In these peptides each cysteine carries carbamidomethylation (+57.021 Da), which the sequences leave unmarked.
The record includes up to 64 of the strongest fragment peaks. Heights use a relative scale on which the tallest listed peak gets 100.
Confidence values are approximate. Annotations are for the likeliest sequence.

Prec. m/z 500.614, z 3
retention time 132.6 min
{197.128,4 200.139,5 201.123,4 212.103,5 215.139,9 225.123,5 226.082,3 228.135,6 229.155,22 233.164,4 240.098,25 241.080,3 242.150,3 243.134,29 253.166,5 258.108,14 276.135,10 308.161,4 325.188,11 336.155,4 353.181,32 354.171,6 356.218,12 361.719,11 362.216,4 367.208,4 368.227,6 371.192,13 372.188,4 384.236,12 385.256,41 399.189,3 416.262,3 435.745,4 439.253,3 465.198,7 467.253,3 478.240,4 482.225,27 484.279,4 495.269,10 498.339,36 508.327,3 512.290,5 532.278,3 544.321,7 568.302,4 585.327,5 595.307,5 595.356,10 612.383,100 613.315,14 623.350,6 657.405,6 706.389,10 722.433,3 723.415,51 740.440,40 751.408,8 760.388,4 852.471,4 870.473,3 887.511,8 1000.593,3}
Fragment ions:
y2	229.155
y3	385.256
y4	498.339
y5	612.383
y6	740.440
y7	887.511
y8	1000.593
b2	258.108
b3	371.192
b5	613.315
b6	760.388
y3-NH3	368.227
y5-NH3	595.356
y6-NH3	723.415
y7-NH3++	435.745
b2-H2O	240.098
b2-NH3	241.080
b3-H2O	353.181
b4-H2O	482.225
b5-H2O	595.307
a5	585.327
int(NI-CO)	200.139
int(LE-CO)	215.139
int(LE-H2O)	225.123
int(NI)	228.135
int(QL)	242.150
int(LE)	243.134
int(FQ)	276.135
int(LEL)	356.218
int(NIR)	384.236
int(QLEL)	484.279
int(QNIR)	512.290
Top hit: EQLELFQNIRPL
Posterior probability: 99%
PTMs: none
Chemical formula: C68H110N18O20
Monoisotopic mass: 1498.8144 Da
Share of listed intensity explained: 78%
Bonds covered: 9 of 11

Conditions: The sample was sourced from Homo sapiens. The sample: run type: fraction series; material: cell lysate tryptic digest; method: 2D SCX-RP UHPLC-MS/MS, long gradients; fraction: SCX 20 mM salt step. Ion dissociation was performed by HCD.